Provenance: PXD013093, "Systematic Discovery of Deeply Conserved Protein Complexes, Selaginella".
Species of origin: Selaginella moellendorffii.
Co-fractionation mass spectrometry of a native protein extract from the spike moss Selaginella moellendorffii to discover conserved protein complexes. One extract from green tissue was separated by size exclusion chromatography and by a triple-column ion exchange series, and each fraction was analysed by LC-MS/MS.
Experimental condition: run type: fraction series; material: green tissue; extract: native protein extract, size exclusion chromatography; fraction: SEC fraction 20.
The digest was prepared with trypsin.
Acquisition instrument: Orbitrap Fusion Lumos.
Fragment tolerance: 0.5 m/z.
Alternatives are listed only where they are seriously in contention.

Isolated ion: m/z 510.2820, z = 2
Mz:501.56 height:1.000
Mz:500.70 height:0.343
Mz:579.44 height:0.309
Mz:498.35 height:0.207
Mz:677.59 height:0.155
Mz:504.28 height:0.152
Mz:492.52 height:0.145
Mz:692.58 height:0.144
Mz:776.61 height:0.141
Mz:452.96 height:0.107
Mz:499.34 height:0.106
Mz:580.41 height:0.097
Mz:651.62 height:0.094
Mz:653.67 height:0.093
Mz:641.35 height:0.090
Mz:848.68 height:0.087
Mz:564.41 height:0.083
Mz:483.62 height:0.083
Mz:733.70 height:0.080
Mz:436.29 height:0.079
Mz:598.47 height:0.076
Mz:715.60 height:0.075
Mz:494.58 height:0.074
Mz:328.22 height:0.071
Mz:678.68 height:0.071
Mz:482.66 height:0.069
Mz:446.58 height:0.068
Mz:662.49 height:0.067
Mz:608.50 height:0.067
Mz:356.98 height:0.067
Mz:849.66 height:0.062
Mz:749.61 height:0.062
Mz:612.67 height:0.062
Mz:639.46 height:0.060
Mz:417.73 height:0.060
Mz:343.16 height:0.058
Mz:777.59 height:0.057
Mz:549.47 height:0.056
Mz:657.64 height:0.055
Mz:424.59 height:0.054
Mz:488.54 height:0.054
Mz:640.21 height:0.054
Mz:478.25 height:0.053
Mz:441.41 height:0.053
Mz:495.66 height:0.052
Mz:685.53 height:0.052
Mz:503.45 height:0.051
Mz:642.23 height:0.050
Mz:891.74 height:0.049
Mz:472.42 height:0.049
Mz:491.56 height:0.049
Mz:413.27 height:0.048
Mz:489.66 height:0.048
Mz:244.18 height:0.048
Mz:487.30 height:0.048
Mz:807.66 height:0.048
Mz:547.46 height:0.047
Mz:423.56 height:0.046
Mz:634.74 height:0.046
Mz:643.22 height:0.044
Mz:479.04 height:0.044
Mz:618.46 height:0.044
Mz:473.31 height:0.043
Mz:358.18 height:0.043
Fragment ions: y4+ 436.29; y5+ +L 549.47; y6+ +L 662.49; y7+ +A 733.70; y9+ +GT 891.74; p-H2O++ 501.56
Top hit: GAGTALLMGTK - 0.99
Chemical formula: C43H78N12O14S
Matched intensity: 22%
Backbone bonds with an ion: 5 of 10
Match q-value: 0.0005
Observed mass: 1018.549 Da
Residues whose order the peaks leave open: G1-A2, G3-T4, M8-K11